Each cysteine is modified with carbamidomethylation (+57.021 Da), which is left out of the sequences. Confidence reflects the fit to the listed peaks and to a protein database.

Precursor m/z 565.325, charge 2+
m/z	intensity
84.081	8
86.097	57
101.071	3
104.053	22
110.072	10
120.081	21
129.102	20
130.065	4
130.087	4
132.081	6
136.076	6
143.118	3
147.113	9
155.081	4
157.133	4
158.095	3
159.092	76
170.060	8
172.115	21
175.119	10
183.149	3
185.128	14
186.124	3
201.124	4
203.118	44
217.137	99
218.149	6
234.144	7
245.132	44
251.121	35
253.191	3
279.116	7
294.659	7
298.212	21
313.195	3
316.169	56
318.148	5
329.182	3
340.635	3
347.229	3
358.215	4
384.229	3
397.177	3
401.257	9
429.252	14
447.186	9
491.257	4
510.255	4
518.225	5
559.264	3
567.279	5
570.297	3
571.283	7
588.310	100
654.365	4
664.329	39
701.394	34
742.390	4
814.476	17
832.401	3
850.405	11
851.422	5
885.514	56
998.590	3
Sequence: MIALLPTSGAR (very strong)
Modified residues: none
Monoisotopic mass: 1128.6325 Da
Matched intensity: 58%
Bonds covered: 7 of 10
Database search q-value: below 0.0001
From protein: arsenite-transporting ATPase (MXAN_4294, Q1D4F4)
Neutral mass: 1128.635 Da
Order not shown by the fragments: T7-A10
Fragment assignments: 86.097 (imm(L/I)), 104.053 (imm(M)), 157.133 (internal IA-CO), 158.095 (y1-NH3), 175.119 (y1), 185.128 (internal IA), 217.137 (a2), 245.132 (b2), 294.659 (y6(2+)), 298.212 (internal IAL), 316.169 (b3), 401.257 (a4), 429.252 (b4), 491.257 (y5), 570.297 (y6-H2O), 571.283 (y6-NH3), 588.310 (y6), 701.394 (y7), 814.476 (y8), 885.514 (y9), 998.590 (y10)
Apparently also in the isolation window: FMWPGYEAK, charge 2, m/z 564.76; its peaks: 147.113 (y1), 218.149 (y2), 279.116 (b2), 510.255 (y4), 567.279 (y5), 664.329 (y6), 850.405 (y7)

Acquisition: The biological source of the sample is Myxococcus xanthus DK 1622. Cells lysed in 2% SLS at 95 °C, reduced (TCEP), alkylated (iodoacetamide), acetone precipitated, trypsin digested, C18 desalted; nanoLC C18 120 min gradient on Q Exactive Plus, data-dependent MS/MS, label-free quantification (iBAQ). Conditions of this sample: strain: DK1622 derivative. The digestion used trypsin.